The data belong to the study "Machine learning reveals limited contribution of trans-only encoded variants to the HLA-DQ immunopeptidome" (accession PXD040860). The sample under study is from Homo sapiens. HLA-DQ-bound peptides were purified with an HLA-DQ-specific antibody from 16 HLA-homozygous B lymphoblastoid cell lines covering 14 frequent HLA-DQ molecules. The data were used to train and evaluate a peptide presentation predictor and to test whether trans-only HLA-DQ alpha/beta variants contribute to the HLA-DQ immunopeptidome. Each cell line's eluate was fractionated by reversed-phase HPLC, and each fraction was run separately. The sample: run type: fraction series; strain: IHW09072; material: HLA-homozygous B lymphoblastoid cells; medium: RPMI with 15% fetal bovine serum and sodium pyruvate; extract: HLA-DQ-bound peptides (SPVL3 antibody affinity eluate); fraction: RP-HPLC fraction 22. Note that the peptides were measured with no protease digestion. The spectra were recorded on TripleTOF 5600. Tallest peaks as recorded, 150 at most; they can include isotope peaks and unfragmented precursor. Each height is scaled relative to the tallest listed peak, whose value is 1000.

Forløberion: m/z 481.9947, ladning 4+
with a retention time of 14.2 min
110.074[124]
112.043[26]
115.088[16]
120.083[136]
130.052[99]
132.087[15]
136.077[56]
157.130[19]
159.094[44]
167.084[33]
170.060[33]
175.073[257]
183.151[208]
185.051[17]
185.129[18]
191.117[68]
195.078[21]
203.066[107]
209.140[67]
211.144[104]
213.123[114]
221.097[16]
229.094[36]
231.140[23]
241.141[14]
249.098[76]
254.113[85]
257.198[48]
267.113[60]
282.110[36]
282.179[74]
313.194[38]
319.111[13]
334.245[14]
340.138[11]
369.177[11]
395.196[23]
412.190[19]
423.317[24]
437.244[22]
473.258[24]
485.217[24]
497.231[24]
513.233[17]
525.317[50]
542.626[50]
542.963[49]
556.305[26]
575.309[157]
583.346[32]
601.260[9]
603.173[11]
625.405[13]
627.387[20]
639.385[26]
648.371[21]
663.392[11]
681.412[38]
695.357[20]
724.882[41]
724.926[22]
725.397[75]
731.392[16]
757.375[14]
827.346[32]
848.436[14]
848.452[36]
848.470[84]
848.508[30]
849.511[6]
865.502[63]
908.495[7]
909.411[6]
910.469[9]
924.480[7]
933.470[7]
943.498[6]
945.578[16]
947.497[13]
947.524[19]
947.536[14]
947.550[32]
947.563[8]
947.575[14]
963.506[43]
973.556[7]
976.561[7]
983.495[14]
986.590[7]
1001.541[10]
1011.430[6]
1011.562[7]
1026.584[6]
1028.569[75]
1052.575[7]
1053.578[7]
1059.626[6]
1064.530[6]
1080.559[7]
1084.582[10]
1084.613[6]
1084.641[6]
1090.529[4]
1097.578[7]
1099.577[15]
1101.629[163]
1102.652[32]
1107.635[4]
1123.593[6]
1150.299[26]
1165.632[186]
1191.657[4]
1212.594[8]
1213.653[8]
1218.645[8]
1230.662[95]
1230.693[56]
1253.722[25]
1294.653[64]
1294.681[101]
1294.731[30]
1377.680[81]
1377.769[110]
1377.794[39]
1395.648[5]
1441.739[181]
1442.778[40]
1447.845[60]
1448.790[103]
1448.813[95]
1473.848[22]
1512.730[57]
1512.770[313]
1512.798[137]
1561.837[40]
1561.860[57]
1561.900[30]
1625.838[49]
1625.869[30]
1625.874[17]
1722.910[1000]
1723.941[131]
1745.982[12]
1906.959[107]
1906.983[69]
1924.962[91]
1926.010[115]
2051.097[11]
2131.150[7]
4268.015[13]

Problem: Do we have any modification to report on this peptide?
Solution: Yes, the peptide bears oxidation on M10.

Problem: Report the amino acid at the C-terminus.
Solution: That is proline (P).

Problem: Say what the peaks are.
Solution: 213.123 y2 +PP, 525.317 y5 +GVR, 681.412 y6 +R, 1028.569 y9 +VM(+15.99)T, 1165.632 y10 +H, 1294.681 y11 +E, 1441.739 y12 +F, 1512.770 y13 +A, 1625.869 y14 +L, 542.626 y14(3+), 1722.910 y15 +P, 203.066 b2 +DS, 865.502 y8-CH4SO, 1011.562 y9-NH3, 1101.629 y10-CH4SO, 1561.860 y14-CH4SO, 282.110 b3-H2O, 395.196 b4-H2O, 175.073 a2, 1924.962 p, 485.217 AFEH internal, 695.357 PLAFEH internal, 110.074 imm. H, 120.083 imm. F, 542.963 y14(3+) iso1

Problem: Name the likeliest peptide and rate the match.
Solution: DSPLAFEHVM(+15.99)TRGVRPP
Confidence: confident, 99%

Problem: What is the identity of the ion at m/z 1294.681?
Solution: The peak at m/z 1294.681 is the ion y11, which here means the last 11 residues (EHVMTRGVRPP), charge 1+.

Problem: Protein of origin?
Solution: Sortilin-related receptor (SORL1, Q92673), residues 1828 to 1844.

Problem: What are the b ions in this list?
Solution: b2.